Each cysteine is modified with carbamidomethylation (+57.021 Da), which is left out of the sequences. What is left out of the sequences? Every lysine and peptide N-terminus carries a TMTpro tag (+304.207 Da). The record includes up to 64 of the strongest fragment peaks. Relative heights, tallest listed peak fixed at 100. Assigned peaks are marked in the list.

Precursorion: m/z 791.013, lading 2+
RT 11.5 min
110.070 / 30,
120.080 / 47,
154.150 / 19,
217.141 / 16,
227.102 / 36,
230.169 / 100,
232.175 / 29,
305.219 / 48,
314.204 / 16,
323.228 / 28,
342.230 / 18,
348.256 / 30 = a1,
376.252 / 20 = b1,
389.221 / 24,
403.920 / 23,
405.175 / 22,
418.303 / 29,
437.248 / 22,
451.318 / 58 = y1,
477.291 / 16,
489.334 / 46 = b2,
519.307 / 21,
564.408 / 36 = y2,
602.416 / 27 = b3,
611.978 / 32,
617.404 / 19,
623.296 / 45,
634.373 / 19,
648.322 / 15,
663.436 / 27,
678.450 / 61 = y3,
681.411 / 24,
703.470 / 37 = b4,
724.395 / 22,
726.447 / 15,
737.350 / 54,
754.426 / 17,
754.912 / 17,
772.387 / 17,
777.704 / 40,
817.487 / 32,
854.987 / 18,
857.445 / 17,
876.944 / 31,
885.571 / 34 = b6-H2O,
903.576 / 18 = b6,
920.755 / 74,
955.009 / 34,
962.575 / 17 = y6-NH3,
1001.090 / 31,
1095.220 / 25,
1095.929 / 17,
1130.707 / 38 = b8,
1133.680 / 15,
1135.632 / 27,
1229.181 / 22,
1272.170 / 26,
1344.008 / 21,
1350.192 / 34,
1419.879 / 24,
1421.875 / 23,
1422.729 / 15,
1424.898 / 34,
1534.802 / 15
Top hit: ALLTSLNLK, 99%
PTMs: only the fixed ones | Theoretical neutral mass: 1580.0158 Da | Bonds covered: 7 of 8 | Protein match: Complement C5 (C5, P01031) | Position in protein: 1254-1262 | Species: Homo sapiens | Measured neutral mass: 1580.011 Da | Peptide ends: one end was not made by the enzyme | Residues whose order the peaks leave open: S5-L6

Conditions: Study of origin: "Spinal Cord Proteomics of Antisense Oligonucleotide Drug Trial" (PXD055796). Organism of origin: Homo sapiens. Sample details: run type: fraction series; material: spinal cord tissue; extract: high-pH reversed-phase peptide fraction; fraction: 49. The protein sample was treated with trypsin for digestion. Measured on Orbitrap Astral (HCD).